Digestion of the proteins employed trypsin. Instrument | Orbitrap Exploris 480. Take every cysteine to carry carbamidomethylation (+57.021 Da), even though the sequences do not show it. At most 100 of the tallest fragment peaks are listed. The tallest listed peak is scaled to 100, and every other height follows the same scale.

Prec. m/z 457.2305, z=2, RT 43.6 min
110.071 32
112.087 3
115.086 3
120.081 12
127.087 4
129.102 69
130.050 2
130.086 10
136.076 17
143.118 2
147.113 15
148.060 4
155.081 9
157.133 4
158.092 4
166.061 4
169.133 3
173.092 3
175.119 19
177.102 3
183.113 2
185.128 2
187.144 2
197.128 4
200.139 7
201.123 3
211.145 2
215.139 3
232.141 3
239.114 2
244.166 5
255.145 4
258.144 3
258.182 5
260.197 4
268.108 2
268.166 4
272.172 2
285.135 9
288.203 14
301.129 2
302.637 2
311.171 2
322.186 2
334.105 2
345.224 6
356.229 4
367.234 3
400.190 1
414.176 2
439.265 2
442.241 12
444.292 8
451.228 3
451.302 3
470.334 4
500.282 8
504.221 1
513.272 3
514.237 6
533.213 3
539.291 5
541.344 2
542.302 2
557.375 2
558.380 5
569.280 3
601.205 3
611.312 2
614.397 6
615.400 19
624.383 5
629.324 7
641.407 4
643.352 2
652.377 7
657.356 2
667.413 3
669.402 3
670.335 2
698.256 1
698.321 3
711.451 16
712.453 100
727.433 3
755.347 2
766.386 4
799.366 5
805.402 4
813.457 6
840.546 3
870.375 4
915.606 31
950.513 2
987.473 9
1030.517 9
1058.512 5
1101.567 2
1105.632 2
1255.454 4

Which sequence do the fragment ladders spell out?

The neutral mass is 912.446 Da for the 2+ precursor at m/z 457.2305.

The y ladder begins at 19.018 (water plus a proton) and is read from the C-terminus:
y1 175.119: +156.101 = R
y2 288.203: +113.084 = L/I
y4 500.282: +212.079 = a gap consistent with D + P
y5 629.324: +129.042 = E
y6 766.386: +137.062 = H
The whole peptide (MH+) lies 147.07 above the last y ion, matching F

b fragments, read from the N-terminus, starting with one proton (1.007):
b2 285.135: +284.128 = a gap consistent with F + H
b3 414.176: +129.041 = E

Partial sequence: FHE{212.079}LR. Mass does not tell L from I, so L stands for either.

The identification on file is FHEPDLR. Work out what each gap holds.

- PD: calculated 212.080, observed 212.079
Total: 912.445 Da calculated, 912.446 Da from the precursor.

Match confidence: 95%
Labelled peaks: 110.071 = immonium H | 175.119 = y1 | 288.203 = y2 | 120.081 = immonium F | 285.135 = b2 | 500.282 = y4 | 629.324 = y5 | 158.092 = y1-NH3 | 766.386 = y6 | 112.087 = immonium R-NH3 | 611.312 = y5-H2O | 414.176 = b3
Probable co-eluting peptide: RVADPILK, 2+, precursor 456.29. Ions: 147.113 = y1 | 260.197 = y2 | 442.241 = b4 | 470.334 = y4 | 539.291 = b5 | 652.377 = b6